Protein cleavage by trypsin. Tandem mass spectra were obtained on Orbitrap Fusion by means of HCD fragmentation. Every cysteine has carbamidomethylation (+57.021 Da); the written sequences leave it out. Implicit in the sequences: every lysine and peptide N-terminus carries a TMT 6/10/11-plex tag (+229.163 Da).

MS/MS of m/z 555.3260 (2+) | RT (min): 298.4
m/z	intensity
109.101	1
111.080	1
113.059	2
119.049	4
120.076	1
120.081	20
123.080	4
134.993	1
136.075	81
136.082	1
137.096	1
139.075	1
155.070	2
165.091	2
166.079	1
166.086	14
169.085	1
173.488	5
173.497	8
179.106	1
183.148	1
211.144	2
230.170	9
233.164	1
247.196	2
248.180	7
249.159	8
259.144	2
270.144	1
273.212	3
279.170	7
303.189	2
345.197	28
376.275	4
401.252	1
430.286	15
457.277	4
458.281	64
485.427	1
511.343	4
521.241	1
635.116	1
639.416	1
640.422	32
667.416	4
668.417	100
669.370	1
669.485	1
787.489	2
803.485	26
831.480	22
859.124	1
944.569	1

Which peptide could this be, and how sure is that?
DLPLYLF (highly likely, 95%)

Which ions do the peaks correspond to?
m/z 166.09: y1
m/z 279.17: y2
m/z 345.20: b1
m/z 458.28: b2
m/z 668.42: b4
m/z 831.48: b5
m/z 944.57: b6
m/z 430.29: a2
m/z 640.42: a4
m/z 803.49: a5
m/z 183.15: internal LP-CO
m/z 211.14: internal LP
m/z 120.08: imm. F
m/z 136.08: imm. Y
m/z 230.17: intact tag